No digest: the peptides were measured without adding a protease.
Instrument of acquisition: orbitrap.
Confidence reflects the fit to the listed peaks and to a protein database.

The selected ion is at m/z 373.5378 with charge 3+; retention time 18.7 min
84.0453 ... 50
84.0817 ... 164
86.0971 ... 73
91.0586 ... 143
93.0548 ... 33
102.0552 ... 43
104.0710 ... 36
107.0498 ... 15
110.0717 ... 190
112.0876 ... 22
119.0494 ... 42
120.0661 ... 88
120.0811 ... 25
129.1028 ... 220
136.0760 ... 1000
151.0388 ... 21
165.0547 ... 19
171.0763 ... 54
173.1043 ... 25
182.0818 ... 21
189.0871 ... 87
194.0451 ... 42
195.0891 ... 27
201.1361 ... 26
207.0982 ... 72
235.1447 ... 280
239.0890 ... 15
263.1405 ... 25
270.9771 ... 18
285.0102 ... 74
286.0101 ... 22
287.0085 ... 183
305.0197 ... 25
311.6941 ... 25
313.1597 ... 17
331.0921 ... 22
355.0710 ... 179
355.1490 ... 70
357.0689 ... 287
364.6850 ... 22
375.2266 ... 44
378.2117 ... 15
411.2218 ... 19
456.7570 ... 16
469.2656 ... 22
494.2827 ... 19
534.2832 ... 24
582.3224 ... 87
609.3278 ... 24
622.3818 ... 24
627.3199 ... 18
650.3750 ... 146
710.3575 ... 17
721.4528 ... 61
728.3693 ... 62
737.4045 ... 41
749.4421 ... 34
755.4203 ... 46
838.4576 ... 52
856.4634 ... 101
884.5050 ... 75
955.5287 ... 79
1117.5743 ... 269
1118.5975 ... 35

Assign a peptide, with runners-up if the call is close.
1. YVKDRIHST: 99%

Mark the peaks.
120.0661 -> y1 | 207.0982 -> y2 | 728.3693 -> y6 | 364.6850 -> y6++ | 856.4634 -> y7 | 955.5287 -> y8 | 263.1405 -> b2 | 456.7570 -> b7++ | 102.0552 -> y1-H2O | 189.0871 -> y2-H2O | 710.3575 -> y6-H2O | 838.4576 -> y7-H2O | 469.2656 -> y8-H2O++ | 235.1447 -> a2 | 1118.5975 -> precursor | 494.2827 -> internal-RIHS | 84.0817 -> K-NH3 immonium | 86.0971 -> L/I immonium | 110.0717 -> H immonium | 112.0876 -> R-NH3 immonium | 136.0760 -> Y immonium